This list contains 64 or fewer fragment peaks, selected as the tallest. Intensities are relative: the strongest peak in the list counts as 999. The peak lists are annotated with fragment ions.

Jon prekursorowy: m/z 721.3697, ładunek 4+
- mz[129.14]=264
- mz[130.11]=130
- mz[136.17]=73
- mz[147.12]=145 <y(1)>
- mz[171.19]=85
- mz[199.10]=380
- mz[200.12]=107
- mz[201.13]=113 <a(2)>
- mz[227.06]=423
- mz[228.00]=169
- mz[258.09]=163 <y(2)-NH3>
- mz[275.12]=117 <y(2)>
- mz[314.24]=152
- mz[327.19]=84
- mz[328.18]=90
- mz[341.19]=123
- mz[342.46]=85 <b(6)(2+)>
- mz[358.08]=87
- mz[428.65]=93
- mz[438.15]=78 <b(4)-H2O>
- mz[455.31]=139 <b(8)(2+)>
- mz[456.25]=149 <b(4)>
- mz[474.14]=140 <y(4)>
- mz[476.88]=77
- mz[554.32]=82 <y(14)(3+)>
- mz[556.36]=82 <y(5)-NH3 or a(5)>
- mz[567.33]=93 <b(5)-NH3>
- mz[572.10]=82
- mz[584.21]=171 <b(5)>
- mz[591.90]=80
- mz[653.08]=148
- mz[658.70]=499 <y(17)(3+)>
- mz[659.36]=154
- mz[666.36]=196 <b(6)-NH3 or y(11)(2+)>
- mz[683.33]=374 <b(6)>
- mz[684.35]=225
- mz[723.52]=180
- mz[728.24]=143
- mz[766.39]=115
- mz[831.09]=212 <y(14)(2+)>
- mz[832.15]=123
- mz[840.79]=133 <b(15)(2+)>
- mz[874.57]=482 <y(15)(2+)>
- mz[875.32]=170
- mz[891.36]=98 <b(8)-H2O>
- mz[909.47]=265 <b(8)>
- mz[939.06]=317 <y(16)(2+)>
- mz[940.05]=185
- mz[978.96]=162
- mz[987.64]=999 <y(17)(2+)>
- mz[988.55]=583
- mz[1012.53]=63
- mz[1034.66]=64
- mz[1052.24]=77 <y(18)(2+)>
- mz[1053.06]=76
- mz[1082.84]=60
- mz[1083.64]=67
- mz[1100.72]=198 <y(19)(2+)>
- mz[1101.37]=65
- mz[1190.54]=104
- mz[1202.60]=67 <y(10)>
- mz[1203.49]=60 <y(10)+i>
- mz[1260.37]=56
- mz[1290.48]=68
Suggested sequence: VEKVQVPEPESSELEMDNRLVAQQK
Reliability: near certain
Modified residues: none
Elemental formula: C122H204N34O44S
Precursor error: +0.2 ppm
Matched intensity: 51%
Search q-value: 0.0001
Source protein: Uncharacterized protein LOC735156 isoform X1 (dlgap5.L, A0A8J1LF02)
Protein's organism: Xenopus laevis

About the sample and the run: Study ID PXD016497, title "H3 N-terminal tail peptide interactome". Sample from Xenopus laevis. Sample conditions: material: egg extract; extract: biotinylated H3.3 N-terminal tail peptide pull-down, streptavidin beads. Digestion protease: trypsin. Mass spectrometer: Orbitrap Fusion. Fragmentation method: HCD. Fragment m/z values are accurate only to about 0.5.